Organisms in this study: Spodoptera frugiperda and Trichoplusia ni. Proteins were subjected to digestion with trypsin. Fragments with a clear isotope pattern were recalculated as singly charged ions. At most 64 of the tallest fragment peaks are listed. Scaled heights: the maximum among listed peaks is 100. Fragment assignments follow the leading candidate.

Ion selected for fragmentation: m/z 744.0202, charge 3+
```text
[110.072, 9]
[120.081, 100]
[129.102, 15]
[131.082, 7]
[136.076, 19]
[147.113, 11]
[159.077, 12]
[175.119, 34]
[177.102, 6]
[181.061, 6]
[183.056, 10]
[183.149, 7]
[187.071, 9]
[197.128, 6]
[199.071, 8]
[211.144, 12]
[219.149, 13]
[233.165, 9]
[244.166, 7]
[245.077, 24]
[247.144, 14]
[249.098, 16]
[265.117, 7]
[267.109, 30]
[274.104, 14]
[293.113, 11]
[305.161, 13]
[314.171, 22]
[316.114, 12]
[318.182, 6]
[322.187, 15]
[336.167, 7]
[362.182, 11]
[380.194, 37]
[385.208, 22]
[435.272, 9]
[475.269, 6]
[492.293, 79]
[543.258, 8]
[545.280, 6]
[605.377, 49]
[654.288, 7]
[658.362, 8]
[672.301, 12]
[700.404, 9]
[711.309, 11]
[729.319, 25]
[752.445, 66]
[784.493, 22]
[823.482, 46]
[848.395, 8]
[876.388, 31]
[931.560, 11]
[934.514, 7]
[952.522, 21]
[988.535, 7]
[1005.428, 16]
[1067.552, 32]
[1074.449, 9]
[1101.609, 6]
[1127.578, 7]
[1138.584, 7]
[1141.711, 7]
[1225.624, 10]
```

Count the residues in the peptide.
Residue count: 19.

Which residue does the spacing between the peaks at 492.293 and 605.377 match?
A residue mass of 113.084, that of leucine or isoleucine (L/I), matches the observed gap of 113.084.

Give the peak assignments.
Imm-F 120.081, y4 492.293, y6 752.445, y5 605.377, y7 823.482, b3 380.194, y1 175.119, y9 1067.552, b7 876.388, b2 267.109, b6 729.319, internal-DE 245.077, y8 952.522, Imm-Y 136.076, b8 1005.428, b2-H2O 249.098, y2 322.187, internal-SAD 274.104, y2-NH3 305.161, internal-SA 159.077, b5 672.301, internal-ADE 316.114, b6-H2O 711.309, b3-H2O 362.182, internal-YE 293.113, y11 1225.624, y3 435.272, internal-EG 187.071, b9-H2O 1074.449, Imm-H 110.072, a7 848.395, b4 543.258, internal-YE-CO 265.117, y10 1138.584, b5-H2O 654.288, y8-H2O 934.514, internal-SA-CO 131.082, internal-FIG 318.182, y4-NH3 475.269

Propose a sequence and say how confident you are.
1. EHIYEGFESADEAFIGLFR: very high, 99%